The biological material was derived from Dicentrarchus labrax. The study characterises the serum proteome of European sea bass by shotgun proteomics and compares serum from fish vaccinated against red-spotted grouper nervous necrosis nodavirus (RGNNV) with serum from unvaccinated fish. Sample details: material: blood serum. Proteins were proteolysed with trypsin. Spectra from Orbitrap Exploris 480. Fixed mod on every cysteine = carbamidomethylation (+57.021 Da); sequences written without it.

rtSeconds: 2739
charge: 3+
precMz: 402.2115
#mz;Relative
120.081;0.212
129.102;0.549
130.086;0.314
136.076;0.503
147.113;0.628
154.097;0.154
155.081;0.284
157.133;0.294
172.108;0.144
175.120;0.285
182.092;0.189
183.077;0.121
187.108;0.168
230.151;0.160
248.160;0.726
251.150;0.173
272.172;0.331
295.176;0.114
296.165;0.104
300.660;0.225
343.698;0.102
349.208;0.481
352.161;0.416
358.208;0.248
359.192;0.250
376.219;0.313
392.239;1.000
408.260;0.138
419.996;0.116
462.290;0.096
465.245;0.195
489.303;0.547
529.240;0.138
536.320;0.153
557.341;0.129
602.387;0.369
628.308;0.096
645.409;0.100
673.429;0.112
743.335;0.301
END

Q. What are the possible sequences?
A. DVHLYDITTK
Probability correct: 99%

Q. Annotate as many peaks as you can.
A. 129.102 [y1-H2O] | 130.086 [y1-NH3] | 136.076 [immonium Y] | 147.113 [y1] | 187.108 [a2] | 230.151 [y2-H2O] | 248.160 [y2] | 349.208 [y3] | 352.161 [b3] | 462.290 [y4] | 465.245 [b4] | 529.240 [int. HLYD] | 628.308 [b5] | 743.335 [b6]

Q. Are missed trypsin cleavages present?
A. There are none.

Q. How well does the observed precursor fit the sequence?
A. By calculation the m/z is 402.2118, which means an error of -0.7 ppm.